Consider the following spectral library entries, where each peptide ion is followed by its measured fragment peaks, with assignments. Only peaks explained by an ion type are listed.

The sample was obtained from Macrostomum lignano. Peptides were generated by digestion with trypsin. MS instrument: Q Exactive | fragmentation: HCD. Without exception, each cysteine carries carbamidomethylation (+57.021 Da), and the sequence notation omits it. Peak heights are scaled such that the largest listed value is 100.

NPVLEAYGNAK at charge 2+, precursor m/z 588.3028
- MZ:129.102, i:100, assignment:y1-H2O
- MZ:130.086, i:17, assignment:y1-NH3
- MZ:136.076, i:74, assignment:Y immonium
- MZ:147.113, i:17, assignment:y1
- MZ:195.076, i:22, assignment:b2-NH3
- MZ:201.124, i:22, assignment:y2-NH3
- MZ:212.103, i:32, assignment:b2
- MZ:294.146, i:35, assignment:b3-NH3
- MZ:311.172, i:41, assignment:b3
- MZ:389.215, i:20, assignment:y4
- MZ:552.277, i:20, assignment:y5
- MZ:623.314, i:16, assignment:y6
- MZ:734.346, i:21, assignment:y7-H2O
- MZ:865.438, i:23, assignment:y8
Chance of being right: 90%